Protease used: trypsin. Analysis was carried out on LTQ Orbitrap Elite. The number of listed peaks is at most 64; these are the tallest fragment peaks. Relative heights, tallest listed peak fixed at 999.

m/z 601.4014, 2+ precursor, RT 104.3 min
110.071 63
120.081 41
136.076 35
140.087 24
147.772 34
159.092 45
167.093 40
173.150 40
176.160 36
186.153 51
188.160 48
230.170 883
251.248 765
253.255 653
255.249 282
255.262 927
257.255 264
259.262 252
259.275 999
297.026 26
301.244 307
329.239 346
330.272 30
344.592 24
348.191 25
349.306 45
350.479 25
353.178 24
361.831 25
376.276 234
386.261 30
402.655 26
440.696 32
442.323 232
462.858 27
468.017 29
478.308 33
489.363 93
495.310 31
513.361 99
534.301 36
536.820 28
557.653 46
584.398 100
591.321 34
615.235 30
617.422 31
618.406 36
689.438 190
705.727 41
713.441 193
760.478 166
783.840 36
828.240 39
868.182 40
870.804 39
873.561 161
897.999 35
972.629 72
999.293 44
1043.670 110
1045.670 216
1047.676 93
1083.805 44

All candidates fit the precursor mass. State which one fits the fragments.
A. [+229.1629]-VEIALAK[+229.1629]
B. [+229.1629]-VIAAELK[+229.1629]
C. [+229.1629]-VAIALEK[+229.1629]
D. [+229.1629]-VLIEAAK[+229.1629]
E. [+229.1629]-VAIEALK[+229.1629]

B, which is [+229.1629]-VIAAELK[+229.1629]. b and y ions that find a matching peak: 3 for A, 11 for B, 7 for C, 5 for D and 7 for E.

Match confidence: 0.99
Annotation:
ion	m/z
intact tag	230.170
b1	329.239
a1	301.244
y1	376.276
b2	442.323
b5	713.441
y4	689.438
y5	760.478
y6	873.561
b4	584.398
b3	513.361
y2	489.363
y3	618.406